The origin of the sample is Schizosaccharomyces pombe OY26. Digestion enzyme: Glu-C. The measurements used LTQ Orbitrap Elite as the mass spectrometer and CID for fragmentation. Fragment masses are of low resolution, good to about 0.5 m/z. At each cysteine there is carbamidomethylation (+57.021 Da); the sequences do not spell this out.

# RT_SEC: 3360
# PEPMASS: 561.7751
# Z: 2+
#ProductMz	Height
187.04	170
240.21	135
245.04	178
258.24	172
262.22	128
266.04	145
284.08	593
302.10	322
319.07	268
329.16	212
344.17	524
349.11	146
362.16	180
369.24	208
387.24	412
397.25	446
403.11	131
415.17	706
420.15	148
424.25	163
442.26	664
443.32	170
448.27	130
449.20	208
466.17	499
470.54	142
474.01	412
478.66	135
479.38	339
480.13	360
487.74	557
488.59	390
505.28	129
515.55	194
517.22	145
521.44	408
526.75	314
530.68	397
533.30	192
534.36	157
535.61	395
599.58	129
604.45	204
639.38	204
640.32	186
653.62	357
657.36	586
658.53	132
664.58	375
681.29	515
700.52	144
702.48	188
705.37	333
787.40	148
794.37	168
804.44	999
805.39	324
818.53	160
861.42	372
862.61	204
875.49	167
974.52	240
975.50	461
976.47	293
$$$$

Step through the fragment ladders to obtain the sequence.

With a charge of 2+, the precursor at m/z 561.7751 amounts to 1121.536 Da as a neutral molecule.

Here is the y series, read from the C-terminus and starting from water plus a proton (19.018):
y2 262.22: +243.20 = a gap that could be D + K/Q, or E + N, or G + W, or R + S
y3 319.07: +56.85 = G
y4 466.17: +147.10 = F
y6 681.29: +215.12 = a gap that could be K/Q + S, or N + T
y7 794.37: +113.08 = L/I
Between the last y ion and the whole peptide (MH+): 328.17 = a gap, not read here

b series, reading in from the N-terminus, initial value a proton (1.007):
b2 258.24: +257.23 = a gap that could be A + W, or C(+57.02) + P, or E + K/Q, or R + T
b3 329.16: +70.92 = A
b4 442.26: +113.10 = L/I
b6 657.36: +215.10 = a gap that could be K/Q + S, or N + T
b7 804.44: +147.08 = F
b8 861.42: +56.98 = G
b9 975.50: +114.08 = N
MH+ - H2O - last b ion: 129.03 = E

So far the sequence reads [257.23 Da]AL[215.10 Da]FGNE, with masses in place of the unread parts. Leu and Ile weigh the same, so both are written L.

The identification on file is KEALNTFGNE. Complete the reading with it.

KE accounts for the 257.23 gap (calc. 257.138).
NT accounts for the 215.10 gap (calc. 215.091).
Whole peptide: calculated 1121.535 Da, measured 1121.536.

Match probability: 99%
Fragment annotation:
  240.21 b2-H2O
  245.04 y2-NH3
  258.24 b2
  262.22 y2
  319.07 y3
  329.16 b3
  424.25 b4-H2O
  442.26 b4
  443.32 b4 isotope
  449.20 y4-NH3
  466.17 y4
  639.38 b6-H2O
  657.36 b6
  658.53 b6 isotope
  681.29 y6
  787.40 b7-NH3
  794.37 y7
  804.44 b7
  805.39 b7 isotope
  861.42 b8
  862.61 b8 isotope
  975.50 b9